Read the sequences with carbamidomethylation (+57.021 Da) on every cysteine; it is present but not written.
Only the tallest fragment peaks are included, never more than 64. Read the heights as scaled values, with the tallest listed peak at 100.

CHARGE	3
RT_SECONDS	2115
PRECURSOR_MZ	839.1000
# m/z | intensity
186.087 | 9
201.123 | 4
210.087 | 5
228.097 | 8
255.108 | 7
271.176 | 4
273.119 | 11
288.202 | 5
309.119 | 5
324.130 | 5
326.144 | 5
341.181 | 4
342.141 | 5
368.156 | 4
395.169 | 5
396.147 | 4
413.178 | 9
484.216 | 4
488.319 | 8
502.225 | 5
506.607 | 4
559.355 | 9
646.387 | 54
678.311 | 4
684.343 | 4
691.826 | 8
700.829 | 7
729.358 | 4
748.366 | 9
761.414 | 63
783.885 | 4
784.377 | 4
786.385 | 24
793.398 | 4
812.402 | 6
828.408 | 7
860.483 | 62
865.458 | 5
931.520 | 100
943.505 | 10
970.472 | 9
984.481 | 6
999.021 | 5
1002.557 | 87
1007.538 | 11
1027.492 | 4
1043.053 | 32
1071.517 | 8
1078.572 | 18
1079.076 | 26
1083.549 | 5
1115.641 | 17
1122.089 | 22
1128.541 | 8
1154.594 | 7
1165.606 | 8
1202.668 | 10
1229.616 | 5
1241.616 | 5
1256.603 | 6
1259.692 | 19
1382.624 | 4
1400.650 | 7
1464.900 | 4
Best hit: GGASSAAQRPTSGQGSLAAVDSASILR 99%
PTMs: none
Chemical formula: C102H175N35O39
Precursor error: -0.2 ppm
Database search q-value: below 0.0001
Protein match: Exocyst complex protein EXO70 (CTHT_0034090, G0S641)
Taxon: Chaetomium thermophilum
Observed mass: 2514.278 Da
Residues whose order the peaks leave open: G1-A3, P10-T11, S24-I25, L26-R27
Marked peaks:
  186.087 b3
  201.123 int(SL)
  255.108 b4-18
  271.176 y2-17
  273.119 b4
  288.202 y2
  342.141 b5-18
  413.178 b6-18
  484.216 b7-18
  488.319 y4
  502.225 b7
  559.355 y5
  646.387 y6
  691.826 b16-18(2+)
  700.829 b16(2+)
  748.366 b17-18(2+)
  761.414 y7
  783.885 b18-18(2+)
  784.377 b18-17(2+)
  786.385 b9
  828.408 b19(2+)
  860.483 y8
  865.458 y18(2+)
  931.520 y9
  943.505 y19(2+)
  984.481 b11
  999.021 y20-17(2+)
  1002.557 y10
  1007.538 y20(2+)
  1043.053 y21(2+)
  1071.517 b12
  1078.572 y22(2+)
  1079.076 y22(2+)+i
  1115.641 y11
  1122.089 y23(2+)
  1128.541 b13
  1165.606 y24(2+)
  1202.668 y12
  1256.603 b14
  1259.692 y13
  1400.650 b16

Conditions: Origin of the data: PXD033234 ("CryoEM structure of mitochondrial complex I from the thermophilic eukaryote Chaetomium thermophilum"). Organism(s): Thermochaetoides thermophila. Recorded for this sample: material: purified mitochondrial complex I. Peptides were generated by digestion with trypsin. Setup: Orbitrap Fusion Lumos, HCD.